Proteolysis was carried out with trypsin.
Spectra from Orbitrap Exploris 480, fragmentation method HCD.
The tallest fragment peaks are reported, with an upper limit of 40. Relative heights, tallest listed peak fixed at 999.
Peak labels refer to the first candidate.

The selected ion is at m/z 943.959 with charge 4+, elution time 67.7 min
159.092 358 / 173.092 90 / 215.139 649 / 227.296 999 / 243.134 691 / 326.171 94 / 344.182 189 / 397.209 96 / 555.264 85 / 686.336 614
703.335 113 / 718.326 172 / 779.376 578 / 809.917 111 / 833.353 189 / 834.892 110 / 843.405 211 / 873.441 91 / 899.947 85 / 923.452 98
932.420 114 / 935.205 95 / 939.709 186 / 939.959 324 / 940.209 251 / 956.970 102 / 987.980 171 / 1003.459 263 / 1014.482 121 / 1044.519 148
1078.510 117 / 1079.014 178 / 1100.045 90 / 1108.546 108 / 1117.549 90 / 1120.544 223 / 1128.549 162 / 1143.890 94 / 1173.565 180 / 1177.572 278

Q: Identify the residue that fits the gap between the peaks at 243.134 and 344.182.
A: The peaks are 101.048 apart, matching threonine (T) with residue mass 101.048.

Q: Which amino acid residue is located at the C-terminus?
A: Residue: arginine (R).

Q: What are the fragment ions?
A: {"y4": 555.264, "y5 +Y": 718.326, "y6 +D": 833.353, "y7 +V": 932.420, "y8 +A": 1003.459, "y10 +GL": 1173.565, "y12++ +PT": 686.336, "y13++ +W": 779.376, "y14++ +Q": 843.405, "y15++ +I": 899.947, "y16++ +N": 956.970, "y17++ +D": 1014.482, "y18++ +Q": 1078.510, "y30+++": 1143.890, "y31+++ +T": 1177.572, "b2 +IE": 243.134, "b3 +T": 344.182, "b13++": 703.335, "b16++ +LVQ": 873.441, "b18++ +DN": 987.980, "b19++ +I": 1044.519, "b20++ +Q": 1108.546, "y14-NH3++": 834.892, "b3-H2O": 326.171, "b4-H2O": 397.209, "a2": 215.139, "parent-NH3++++": 939.709, "internal TA": 173.092, "imm. W": 159.092, "parent-NH3++++ isotope": 939.959, "parent-NH3++++ 2nd isotope": 940.209, "y18++ isotope": 1079.014}

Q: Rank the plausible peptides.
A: IETAAM[Oxidation]DGTLRETLVQDNIQWPTGLAVDYHNER 99%

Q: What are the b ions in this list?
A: b2, b3, b13, b16, b18, b19 and b20.

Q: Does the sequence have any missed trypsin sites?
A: The number of missed sites is 1: after R11.

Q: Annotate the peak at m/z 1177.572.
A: m/z 1177.572 is due to y31+++, that is, the last 31 residues (TAAMDGTLRETLVQDNIQWPTGLAVDYHNER), charge 3+.